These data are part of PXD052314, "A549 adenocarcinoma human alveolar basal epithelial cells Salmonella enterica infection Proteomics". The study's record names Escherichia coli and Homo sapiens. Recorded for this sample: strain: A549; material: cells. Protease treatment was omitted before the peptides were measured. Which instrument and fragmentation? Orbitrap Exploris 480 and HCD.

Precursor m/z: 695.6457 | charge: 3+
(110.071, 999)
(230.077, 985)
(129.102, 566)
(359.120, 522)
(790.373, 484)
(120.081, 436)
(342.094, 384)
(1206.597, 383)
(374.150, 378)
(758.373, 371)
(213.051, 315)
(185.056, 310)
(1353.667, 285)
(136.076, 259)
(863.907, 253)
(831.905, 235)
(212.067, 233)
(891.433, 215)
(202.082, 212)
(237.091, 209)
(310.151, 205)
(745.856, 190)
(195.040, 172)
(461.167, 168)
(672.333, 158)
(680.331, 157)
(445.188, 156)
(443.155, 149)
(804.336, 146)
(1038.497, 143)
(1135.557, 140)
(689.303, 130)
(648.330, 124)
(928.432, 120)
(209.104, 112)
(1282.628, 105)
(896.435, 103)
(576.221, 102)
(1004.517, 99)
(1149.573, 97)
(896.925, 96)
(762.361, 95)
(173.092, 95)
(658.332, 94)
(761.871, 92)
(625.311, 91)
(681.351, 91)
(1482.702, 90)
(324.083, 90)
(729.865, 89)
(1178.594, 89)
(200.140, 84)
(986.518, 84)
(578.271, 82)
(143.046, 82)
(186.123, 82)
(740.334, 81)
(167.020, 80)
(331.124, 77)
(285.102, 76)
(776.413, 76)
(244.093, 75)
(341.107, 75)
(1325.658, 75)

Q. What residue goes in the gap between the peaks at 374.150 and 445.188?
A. The gap comes to 71.038. The residue that fits is alanine (A), residue mass 71.037.

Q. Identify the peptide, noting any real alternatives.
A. DNEFGYSNRVVDLMAHM[+15.9949]A, confident, 99%

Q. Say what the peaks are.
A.
110.071	imm H
120.081	imm F
136.076	imm Y
173.092	y2-CH4SO
202.082	a2
209.104	internal AH
212.067	b2-H2O
213.051	b2-NH3
230.077	b2
237.091	y2
244.093	internal NE
285.102	internal HM[+15.9949]
310.151	y3-CH4SO
331.124	a3
341.107	b3-H2O
342.094	b3-NH3
359.120	b3
374.150	y3
445.188	y4
625.311	y6-CH4SO
648.330	y12-CH4SO^2+
680.331	y12^2+
758.373	y14-CH4SO^2+
790.373	y14^2+
804.336	y7
831.905	y15-CH4SO^2+
863.907	y15^2+
896.435	y16-CH4SO^2+
928.432	y16^2+

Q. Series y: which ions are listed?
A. y2, y3, y4, y7, y12, y14, y15 and y16.

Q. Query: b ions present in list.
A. b2 and b3.